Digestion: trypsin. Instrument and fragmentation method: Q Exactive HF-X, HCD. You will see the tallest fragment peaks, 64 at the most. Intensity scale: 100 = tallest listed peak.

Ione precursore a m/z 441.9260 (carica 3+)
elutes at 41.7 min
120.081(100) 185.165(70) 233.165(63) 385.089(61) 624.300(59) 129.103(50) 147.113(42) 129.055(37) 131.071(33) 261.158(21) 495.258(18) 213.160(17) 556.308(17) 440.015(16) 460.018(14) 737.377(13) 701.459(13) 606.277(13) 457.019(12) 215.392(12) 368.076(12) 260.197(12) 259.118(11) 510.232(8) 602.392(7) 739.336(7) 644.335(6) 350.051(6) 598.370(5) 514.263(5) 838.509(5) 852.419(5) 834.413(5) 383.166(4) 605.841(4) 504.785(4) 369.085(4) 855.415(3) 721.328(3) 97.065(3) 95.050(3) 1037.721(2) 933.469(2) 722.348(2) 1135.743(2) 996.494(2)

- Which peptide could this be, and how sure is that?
  IVSDAHVQTLLK
Reliability: 99%
Could also be: none found

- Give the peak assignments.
  129.103 y1-H2O | 147.113 y1 | 185.165 a2 | 213.160 b2 | 260.197 y2 | 556.308 y10(2+) | 602.392 y5 | 605.841 y11(2+) | 701.459 y6 | 838.509 y7 | 933.469 b9-H2O

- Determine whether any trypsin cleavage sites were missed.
  No missed sites.